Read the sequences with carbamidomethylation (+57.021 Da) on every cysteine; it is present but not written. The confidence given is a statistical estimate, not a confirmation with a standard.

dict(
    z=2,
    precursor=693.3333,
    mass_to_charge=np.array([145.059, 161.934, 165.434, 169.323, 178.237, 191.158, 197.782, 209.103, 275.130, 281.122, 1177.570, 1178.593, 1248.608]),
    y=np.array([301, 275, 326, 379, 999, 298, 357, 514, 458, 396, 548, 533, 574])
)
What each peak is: y10 = 1177.570, y11 = 1248.608, b2 = 209.103
Candidates:
#1 HAALDQQQSTMR - uncertain, 60%
Precursor neutral mass: 1384.652 Da

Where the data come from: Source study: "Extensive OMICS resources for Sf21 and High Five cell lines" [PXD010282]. Species listed for the study: Spodoptera frugiperda and Trichoplusia ni. Sample details: strain: High Five; material: cells; extract: tryptic peptides, high pH reversed-phase prefractionated; method: MaxQuant Andromeda peak list, HCD FTMS. The peptides result from digestion with trypsin. Fragment peaks have been charge-reduced to 1+ wherever their charge could be determined.